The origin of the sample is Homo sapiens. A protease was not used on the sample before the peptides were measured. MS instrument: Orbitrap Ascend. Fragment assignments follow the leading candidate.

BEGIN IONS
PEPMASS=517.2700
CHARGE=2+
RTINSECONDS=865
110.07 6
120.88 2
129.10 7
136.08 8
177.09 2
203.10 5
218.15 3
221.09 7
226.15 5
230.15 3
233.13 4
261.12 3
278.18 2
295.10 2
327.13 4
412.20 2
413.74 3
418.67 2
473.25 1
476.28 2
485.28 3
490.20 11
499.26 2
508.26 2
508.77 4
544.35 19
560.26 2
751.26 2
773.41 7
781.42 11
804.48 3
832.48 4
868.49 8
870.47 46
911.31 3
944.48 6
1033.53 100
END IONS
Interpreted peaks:
218.15,y2 +KA
544.35,y5 +PKT
773.41,y7 +ND
870.47,y8 +P
261.12,b2 +YP
490.20,b4 +ND
944.48,b8
233.13,a2
1033.53,p
327.13,internal-PND
136.08,Imm-Y
Possible peptides:
  YPNDPKTKA: 99%
Elemental formula: C46H72N12O15
Theoretical neutral mass: 1032.5240 Da
Precursor mass error: +1.4 ppm
Matched intensity: 69%
Protein's organism: Homo sapiens
Precursor neutral mass: 1032.525 Da